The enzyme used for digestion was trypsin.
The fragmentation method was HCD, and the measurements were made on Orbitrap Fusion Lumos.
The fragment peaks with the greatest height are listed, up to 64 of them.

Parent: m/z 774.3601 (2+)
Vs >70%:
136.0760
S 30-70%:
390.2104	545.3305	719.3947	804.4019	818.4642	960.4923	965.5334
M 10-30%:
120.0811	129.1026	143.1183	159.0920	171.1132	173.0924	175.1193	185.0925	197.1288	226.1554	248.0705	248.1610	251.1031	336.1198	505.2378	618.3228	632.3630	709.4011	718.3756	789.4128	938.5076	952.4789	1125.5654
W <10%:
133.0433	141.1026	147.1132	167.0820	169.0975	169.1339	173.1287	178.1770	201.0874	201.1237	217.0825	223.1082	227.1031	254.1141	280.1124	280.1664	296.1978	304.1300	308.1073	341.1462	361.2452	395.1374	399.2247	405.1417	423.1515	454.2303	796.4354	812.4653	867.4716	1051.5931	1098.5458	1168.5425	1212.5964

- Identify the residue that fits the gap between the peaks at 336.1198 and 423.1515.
  The gap equals 87.0317 and corresponds to serine (S), which has a residue mass of 87.0320.

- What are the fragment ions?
  147.1132 = y1; 248.1610 = y2; 361.2452 = y3; 545.3305 = y5; 632.3630 = y6; 719.3947 = y7; 818.4642 = y8; 965.5334 = y9; 1125.5654 = y10; 1212.5964 = y11; 336.1198 = b3; 423.1515 = b4; 129.1026 = y1-H2O; 405.1417 = b4-H2O; 167.0820 = SP-H2O internal; 173.1287 = SI-CO internal; 185.0925 = SP internal; 201.1237 = SI internal; 223.1082 = YS-CO internal; 248.0705 = SC(+57.02) internal; 251.1031 = YS internal; 280.1124 = C(+57.02)F-CO internal; 308.1073 = C(+57.02)F internal; 395.1374 = SC(+57.02)F internal; 399.2247 = PSIT internal; 120.0811 = immonium F; 133.0433 = immonium C(cam); 136.0760 = immonium Y

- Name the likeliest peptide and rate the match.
  GN(+0.98)YSC(+57.02)FVSSPSITK (prob. 98%)

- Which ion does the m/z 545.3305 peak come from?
  That's y5 at m/z 545.3305, in other words the last 5 residues (PSITK), charge 1+.

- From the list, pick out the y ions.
  y1, y2, y3, y5, y6, y7, y8, y9, y10 and y11.

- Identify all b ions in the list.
  b3 and b4.